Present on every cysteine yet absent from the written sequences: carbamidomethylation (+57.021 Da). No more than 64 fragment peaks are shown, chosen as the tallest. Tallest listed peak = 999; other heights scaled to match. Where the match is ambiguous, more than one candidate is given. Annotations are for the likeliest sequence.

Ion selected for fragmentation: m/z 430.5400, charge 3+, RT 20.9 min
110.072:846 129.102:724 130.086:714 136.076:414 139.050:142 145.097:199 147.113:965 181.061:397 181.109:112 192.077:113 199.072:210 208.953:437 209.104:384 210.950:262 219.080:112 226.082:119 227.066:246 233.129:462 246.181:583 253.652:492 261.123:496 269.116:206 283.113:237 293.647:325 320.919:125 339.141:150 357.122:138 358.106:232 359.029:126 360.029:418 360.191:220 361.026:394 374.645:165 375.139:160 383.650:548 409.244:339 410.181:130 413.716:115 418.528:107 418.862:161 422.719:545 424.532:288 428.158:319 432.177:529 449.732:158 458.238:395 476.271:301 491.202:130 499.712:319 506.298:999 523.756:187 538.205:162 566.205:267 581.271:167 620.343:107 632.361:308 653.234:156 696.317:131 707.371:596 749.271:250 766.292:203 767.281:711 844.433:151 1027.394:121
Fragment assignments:
y1+: 147.113
y2+: 246.181
y3+: 409.244
y4+: 506.298
y4++: 253.652
y5+: 620.343
y6+: 707.371
y7+: 844.433
y7++: 422.719
y8++: 458.238
y9++: 523.756
y10++: 581.271
y1-H2O+: 129.102
y1-NH3+: 130.086
y7-H2O++: 413.716
b2-H2O+: 226.082
b2-NH3+: 227.066
b3-H2O+: 357.122
b3-NH3+: 358.106
b4-H2O+: 428.158
b5-NH3+: 566.205
b5-H2O++: 283.113
b6-NH3+: 653.234
b7-H2O+: 766.292
b7-NH3+: 767.281
b7-H2O++: 383.650
b8-H2O++: 432.177
b9-NH3+: 1027.394
prec-H2O+++: 424.532
int AH-CO: 181.109
int AH: 209.104
int PY-CO: 233.129
int PY: 261.123
int HSN: 339.141
int PYV: 360.191
int AHSN: 410.181
imm H: 110.072
imm Y: 136.076
Rank 1: QDMAHSNPYVK
Match confidence: highly likely
PTMs: none; Molecular formula: C55H84N16O18S; Precursor error: +8.6 ppm; Backbone bonds with an ion: 10 of 10; Protein: Synaptotagmin-17 (SYT17, Q9BSW7); Position in protein: 222-232; Species: Homo sapiens; Measured neutral mass: 1288.598 Da

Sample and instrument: This sample is of Homo sapiens origin. The proteins were cleaved with trypsin. Fragmentation | HCD.